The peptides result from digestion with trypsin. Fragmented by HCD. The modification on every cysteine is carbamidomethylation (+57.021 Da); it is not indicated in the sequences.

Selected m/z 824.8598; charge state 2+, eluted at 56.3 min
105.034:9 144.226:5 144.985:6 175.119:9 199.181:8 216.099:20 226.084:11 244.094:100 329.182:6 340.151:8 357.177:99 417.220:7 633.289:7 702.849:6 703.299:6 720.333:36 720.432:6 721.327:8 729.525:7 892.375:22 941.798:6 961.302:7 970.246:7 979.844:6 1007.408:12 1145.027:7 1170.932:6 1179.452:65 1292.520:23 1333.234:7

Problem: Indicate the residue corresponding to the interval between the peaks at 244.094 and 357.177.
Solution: The two peaks differ by 113.083; this matches leucine or isoleucine (L/I), residue mass 113.084.

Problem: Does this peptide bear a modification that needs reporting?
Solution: Yes. The peptide carries the following: deamidation on N9.

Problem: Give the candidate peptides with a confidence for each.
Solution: NELLGDDGN(deam)SSENQR
P(correct): 0.99

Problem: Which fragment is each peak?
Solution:
mz,ion
175.119,y1
417.220,y3
633.289,y5
720.333,y6
892.375,y8
1007.408,y9
1179.452,y11
1292.520,y12
703.299,y13 2+
244.094,b2
357.177,b3
226.084,b2-H2O
340.151,b3-NH3
216.099,a2
329.182,a3

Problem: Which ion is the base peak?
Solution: Ion: b2. m/z: 244.094. Corresponds to the first 2 residues (NE), charge 1+.

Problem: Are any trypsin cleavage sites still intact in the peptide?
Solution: It has none.

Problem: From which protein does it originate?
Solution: Vesicle transport through interaction with t-SNAREs homolog 1A (VTI1A, Q96AJ9), residues 101 to 115.